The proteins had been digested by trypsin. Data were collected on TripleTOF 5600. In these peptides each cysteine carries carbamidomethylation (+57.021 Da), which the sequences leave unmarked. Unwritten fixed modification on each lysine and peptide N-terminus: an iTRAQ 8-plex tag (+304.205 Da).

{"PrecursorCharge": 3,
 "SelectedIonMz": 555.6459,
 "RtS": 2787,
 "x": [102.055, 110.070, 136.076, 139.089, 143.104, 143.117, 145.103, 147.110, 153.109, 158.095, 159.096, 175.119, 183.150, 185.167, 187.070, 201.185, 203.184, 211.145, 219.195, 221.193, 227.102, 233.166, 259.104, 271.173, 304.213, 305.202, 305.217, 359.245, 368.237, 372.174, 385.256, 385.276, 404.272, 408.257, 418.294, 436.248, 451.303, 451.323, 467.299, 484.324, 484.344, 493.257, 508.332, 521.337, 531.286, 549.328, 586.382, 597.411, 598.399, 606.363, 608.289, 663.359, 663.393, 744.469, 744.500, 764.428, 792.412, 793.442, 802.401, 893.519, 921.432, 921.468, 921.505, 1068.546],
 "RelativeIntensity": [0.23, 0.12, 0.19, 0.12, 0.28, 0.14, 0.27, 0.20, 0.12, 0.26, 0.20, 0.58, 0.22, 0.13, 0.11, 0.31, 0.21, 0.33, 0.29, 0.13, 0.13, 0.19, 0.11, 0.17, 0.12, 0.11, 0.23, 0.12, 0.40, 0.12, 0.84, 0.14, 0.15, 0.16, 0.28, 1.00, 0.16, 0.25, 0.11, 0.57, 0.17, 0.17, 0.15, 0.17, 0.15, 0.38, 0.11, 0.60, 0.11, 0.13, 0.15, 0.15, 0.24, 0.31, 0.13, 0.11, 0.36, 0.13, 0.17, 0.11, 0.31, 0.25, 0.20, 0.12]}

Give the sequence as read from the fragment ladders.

The precursor at m/z 555.6459 with charge 3+ has a neutral mass of 1663.916 Da.

y ladder, starting at 19.018 for water plus a proton, read from the C-terminus:
y1 175.119: +156.101 = R
y3 385.256: +210.137 = maybe L/I + P; order not shown
y4 484.324: +99.068 = V
y5 597.411: +113.087 = L/I
y6 744.469: +147.058 = F
Mass difference, last y ion to MH+: 920.45 = residues left unassigned

The b ladder begins at 1.007 (a proton) and is read from the N-terminus:
b1 436.248: +435.241 = M with the terminal +304.21
b2 549.328: +113.080 = L/I
b3 606.363: +57.035 = G
b4 663.393: +57.030 = G
b6 921.468: +258.075 = perhaps E + E
b7 1068.546: +147.078 = F

These singly charged ions give only part of the sequence: MLGG[258.075]FLV[210.137]R. Leu and Ile weigh the same, so both are written L.

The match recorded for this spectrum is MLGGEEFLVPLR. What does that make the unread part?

- EE: calculated 258.085, observed 258.075
- PL: calculated 210.137, observed 210.137
Calculated mass 1663.927 Da; observed 1663.916 Da.

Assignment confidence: 99%
Peak identities:
- 102.055: immonium E
- 158.095: y1-NH3
- 175.119: y1
- 183.150: PL-CO internal
- 187.070: GE internal
- 211.145: PL internal
- 271.173: y2-NH3
- 385.256: y3
- 408.257: a1
- 436.248: b1
- 467.299: y4-NH3
- 484.324: y4
- 521.337: a2
- 549.328: b2
- 597.411: y5
- 606.363: b3
- 663.393: b4
- 744.469: y6
- 764.428: a5
- 792.412: b5
- 921.468: b6
- 1068.546: b7